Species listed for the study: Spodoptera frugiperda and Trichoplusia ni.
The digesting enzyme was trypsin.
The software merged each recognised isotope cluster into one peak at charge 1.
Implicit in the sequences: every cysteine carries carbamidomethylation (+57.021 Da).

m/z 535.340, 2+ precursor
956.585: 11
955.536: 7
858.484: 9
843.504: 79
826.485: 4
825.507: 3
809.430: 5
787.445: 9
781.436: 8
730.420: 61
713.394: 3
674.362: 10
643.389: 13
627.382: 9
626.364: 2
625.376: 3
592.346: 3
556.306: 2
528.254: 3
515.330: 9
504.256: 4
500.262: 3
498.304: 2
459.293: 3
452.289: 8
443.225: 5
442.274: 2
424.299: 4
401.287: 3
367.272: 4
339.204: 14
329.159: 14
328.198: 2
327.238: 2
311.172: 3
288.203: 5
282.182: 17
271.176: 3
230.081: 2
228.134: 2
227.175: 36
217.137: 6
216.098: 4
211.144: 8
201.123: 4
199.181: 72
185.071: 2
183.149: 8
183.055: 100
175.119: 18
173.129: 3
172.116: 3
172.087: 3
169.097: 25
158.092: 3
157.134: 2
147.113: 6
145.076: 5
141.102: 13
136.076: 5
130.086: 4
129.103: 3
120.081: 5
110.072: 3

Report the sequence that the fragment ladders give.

The precursor ion at m/z 535.340 carries charge 2+, so its neutral mass is 1068.665 Da.

y ladder as read from the C-terminus, with water plus a proton (19.018) as the base:
y1 175.119: +156.101 = R
y2 288.203: +113.084 = L/I
y3 401.287: +113.084 = L/I
y4 515.330: +114.043 = N
y5 643.389: +128.059 = Q
y6 730.420: +87.031 = S
y7 843.504: +113.084 = L/I
y8 956.585: +113.081 = L/I
Between the last y ion and the whole peptide (MH+): 113.09 = L/I

The peptide comes out as LLLSQNIIR, calculated mass 1068.666 Da. These steps cannot tell L from I.

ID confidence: confident
Annotated peaks: y1 175.119, y2 288.203, y3 401.287, y4 515.330, y5 643.389, y6 730.420, y7 843.504, y8 956.585, b2 227.175, y1-NH3 158.092, y2-NH3 271.176, y4-NH3 498.304, y5-NH3 626.364, y6-NH3 713.394, y7-NH3 826.485, a2 199.181, int. LS-CO 173.129, int. LS 201.123, int. SQ 216.098, int. NI 228.134, int. LSQN 443.225